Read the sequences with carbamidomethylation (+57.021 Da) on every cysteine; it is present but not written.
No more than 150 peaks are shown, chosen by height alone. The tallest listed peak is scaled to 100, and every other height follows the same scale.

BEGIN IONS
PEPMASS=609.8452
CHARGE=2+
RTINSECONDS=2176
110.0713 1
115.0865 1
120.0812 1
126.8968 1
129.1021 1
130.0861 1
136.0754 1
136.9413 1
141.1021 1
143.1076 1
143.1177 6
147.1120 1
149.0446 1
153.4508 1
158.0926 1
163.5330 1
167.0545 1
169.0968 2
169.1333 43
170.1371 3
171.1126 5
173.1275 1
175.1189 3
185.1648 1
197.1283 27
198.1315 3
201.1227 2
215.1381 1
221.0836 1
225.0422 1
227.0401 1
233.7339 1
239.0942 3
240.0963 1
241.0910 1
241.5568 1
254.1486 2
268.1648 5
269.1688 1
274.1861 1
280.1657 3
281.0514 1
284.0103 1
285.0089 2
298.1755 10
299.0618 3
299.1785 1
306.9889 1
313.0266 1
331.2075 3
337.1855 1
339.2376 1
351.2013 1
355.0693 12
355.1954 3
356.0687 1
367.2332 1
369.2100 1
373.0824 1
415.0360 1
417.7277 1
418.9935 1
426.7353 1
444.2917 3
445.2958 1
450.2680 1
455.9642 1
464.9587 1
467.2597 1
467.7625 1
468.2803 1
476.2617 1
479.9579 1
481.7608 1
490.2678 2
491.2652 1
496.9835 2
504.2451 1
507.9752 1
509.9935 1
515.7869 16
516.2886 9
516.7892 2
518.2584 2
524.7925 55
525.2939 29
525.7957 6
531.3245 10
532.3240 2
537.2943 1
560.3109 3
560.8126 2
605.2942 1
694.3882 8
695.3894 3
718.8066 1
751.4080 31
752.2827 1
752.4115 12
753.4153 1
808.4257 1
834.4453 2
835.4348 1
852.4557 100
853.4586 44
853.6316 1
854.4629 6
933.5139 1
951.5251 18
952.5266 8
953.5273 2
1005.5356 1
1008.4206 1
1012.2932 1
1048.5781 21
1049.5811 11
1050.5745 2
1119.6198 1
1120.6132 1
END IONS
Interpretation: VAPVTGYSLGVR
Est. probability: 0.99
PTMs: none
Monoisotopic mass: 1217.6768 Da
Mass error: -0.8 ppm
Matched intensity: 92%
Protein match: Syntenin-2 (SDCBP2, Q9H190)
Position in protein: 87-98
Observed mass: 1217.676 Da
Residues the ladder does not order: none
Fragment assignments: immonium Y at 136.08, internal AP-CO at 141.10, a2 at 143.12, y1-NH3 at 158.09, internal AP at 169.10, internal PV-CO at 169.13, internal PV-CO+i at 170.14, b2 at 171.11, internal VT-CO at 173.13, y1 at 175.12, internal PV at 197.13, internal PV+i at 198.13, internal VT at 201.12, b3 at 268.16, b3+i at 269.17, y2 at 274.19, internal PVT-H2O at 280.17, internal PVT at 298.18, internal PVT+i at 299.18, y3 at 331.21, a4 at 339.24, internal PVTG at 355.20, b4 at 367.23, internal APVT at 369.21, y8-H2O^2 at 417.73, y8^2 at 426.74, y4 at 444.29, y4+i at 445.30, b5-H2O at 450.27, y9-H2O^2 at 467.26, y9-H2O^2+i at 467.76, b5 at 468.28, y9^2 at 476.26, y10-H2O^2 at 515.79, y10-H2O^2+i at 516.29, y10-H2O^2+2i at 516.79, internal PVTGY at 518.26, y10^2 at 524.79, y10^2+i at 525.29, y10^2+2i at 525.80, y5 at 531.32, y5+i at 532.32, y11^2 at 560.31, y11^2+i at 560.81, internal PVTGYS at 605.29, y6 at 694.39, y6+i at 695.39, y7 at 751.41, y7+i at 752.41, y7+2i at 753.42, y8-H2O at 834.45, y8-NH3 at 835.43, y8 at 852.46, y8+i at 853.46, y8+2i at 854.46, y9-H2O at 933.51, y9 at 951.53, y9+i at 952.53, y9+2i at 953.53, y10 at 1048.58, y10+i at 1049.58, y11 at 1119.62, y11+i at 1120.61

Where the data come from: Taxon: Homo sapiens. Fragment ions were generated by HCD.